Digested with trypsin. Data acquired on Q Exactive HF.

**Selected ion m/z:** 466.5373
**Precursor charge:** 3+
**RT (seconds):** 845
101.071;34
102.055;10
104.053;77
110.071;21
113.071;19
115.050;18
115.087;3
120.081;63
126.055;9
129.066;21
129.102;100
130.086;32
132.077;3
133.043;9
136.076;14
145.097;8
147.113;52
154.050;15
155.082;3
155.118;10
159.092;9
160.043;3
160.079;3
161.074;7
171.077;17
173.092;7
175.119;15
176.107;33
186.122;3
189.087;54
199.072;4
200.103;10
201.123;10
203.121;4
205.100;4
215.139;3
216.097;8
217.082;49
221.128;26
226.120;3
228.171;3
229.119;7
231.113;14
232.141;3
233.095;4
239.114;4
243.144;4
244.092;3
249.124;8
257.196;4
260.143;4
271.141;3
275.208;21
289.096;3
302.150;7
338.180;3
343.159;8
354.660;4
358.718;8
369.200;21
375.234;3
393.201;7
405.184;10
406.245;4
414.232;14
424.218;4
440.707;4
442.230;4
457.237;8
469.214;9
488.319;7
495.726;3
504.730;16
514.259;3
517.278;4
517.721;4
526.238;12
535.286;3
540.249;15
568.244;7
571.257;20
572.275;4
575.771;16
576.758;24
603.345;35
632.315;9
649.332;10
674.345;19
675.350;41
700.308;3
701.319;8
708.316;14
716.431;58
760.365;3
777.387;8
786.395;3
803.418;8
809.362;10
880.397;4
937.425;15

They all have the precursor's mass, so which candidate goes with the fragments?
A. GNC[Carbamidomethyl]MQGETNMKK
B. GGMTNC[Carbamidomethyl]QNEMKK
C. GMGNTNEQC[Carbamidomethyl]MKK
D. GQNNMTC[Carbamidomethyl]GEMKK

Answer: B

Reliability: 99%
Interpreted peaks:
147.113: y1
275.208: y2
406.245: y3
535.286: y4
649.332: y5
777.387: y6
937.425: y7
469.214: y7²⁺
526.238: y8²⁺
576.758: y9²⁺
115.050: b2
129.102: y1-H2O
130.086: y1-NH3
257.196: y2-H2O
517.278: y4-H2O
632.315: y5-NH3
760.365: y6-NH3
517.721: y8-NH3²⁺
568.244: y9-NH3²⁺
101.071: imm(Q)
102.055: imm(E)
104.053: imm(M)
133.043: imm(C(cam))
Looks chimeric with: FTAAGAATHSDHGR, 3+, precursor 466.89. Ions: y1 175.119, y2 232.141, b2 249.124, y3 369.200, y5 571.257, y6 708.316, y7 809.362, y8 880.397